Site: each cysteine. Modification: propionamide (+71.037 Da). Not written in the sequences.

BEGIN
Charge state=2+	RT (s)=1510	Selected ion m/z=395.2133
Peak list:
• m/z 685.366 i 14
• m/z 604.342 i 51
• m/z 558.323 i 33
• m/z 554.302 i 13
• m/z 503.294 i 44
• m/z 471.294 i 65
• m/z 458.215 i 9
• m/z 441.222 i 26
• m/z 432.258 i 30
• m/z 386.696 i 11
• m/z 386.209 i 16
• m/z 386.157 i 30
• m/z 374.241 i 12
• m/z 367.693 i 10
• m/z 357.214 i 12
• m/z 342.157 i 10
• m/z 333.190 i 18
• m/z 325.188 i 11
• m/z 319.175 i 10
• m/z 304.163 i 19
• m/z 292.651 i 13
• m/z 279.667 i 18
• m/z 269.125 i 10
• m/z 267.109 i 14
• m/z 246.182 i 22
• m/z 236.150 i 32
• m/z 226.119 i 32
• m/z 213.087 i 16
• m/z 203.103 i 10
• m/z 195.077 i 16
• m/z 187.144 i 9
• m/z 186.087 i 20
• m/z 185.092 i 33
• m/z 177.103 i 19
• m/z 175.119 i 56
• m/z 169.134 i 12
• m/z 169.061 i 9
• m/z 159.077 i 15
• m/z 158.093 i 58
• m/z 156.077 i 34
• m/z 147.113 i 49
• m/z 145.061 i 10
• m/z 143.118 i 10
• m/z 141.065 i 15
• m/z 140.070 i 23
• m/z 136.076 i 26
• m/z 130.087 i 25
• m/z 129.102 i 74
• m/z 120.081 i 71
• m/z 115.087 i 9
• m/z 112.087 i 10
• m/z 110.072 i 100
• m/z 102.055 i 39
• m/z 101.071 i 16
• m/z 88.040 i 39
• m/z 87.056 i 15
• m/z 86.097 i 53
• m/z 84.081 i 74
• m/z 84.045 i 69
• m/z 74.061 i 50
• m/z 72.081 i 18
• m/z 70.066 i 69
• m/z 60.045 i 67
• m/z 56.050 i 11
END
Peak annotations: y1 +R 175.12; y3 +TG 333.19; y4 +V 432.26; y5 +A 503.29; y6 +T 604.34; b2 +NA 186.09; b2-NH3 169.06; b3-H2O 269.13; a1 87.06; a2 158.09; p-H2O++ 386.21; immonium V 72.08; immonium T 74.06; immonium R-NH3 112.09
Top candidate: NATAVTGR (fairly confident)
Calculated monoisotopic mass: 788.4141 Da
Precursor mass error: -2.6 ppm
Matched intensity: 22%
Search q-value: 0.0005
Observed mass: 788.412 Da

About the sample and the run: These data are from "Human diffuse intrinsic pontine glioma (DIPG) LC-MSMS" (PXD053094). Sample: Homo sapiens. Experimental condition: material: anti-Flag immunoprecipitate from whole-cell lysate; extract: Flag affinity pull-down, SDS-PAGE gel bands. The protease here was trypsin. Fragmentation was carried out by HCD, with Q Exactive HF as the instrument.